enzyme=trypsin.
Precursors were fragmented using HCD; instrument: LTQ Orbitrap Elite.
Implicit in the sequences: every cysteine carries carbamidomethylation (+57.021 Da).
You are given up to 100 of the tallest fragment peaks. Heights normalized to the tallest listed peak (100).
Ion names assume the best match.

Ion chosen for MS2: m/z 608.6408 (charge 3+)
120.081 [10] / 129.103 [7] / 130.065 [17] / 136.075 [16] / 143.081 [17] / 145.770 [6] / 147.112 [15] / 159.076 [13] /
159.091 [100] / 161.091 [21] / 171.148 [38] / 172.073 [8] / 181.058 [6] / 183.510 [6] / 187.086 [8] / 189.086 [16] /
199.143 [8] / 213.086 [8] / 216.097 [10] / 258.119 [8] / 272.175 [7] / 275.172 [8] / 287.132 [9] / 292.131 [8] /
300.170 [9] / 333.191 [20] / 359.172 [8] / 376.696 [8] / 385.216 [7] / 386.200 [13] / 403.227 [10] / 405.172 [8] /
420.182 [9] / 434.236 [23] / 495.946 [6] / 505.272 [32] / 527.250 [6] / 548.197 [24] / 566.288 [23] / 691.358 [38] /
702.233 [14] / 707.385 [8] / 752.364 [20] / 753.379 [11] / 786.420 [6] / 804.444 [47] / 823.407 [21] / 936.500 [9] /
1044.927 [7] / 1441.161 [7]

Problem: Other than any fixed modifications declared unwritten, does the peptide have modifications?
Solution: Modifications to report: none.

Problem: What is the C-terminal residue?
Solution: K, that is, lysine.

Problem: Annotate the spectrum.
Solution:
* 159.091 = imm(W)
* 566.288 = y4
* 823.407 = y6
* 752.364 = y5
* 136.075 = imm(Y)
* 147.112 = y1
* 159.076 = b2
* 386.200 = y3-NH3
* 403.227 = y3
* 936.500 = y7
* 287.132 = b3
* 275.172 = y2
* 376.696 = y5 2+
* 385.216 = y3-H2O
* 129.103 = y1-H2O

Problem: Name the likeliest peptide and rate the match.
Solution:
* ASQSINTWLAWYQQK 0.99

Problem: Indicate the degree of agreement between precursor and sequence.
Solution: The calculated m/z is 608.6407, so the error is +0.2 ppm.

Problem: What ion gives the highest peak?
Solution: The peak at m/z 159.091 is imm(W): the immonium ion of tryptophan.

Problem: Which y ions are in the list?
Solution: y1, y2, y3, y4, y5, y6 and y7.

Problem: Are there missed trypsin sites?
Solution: Missed sites: 0.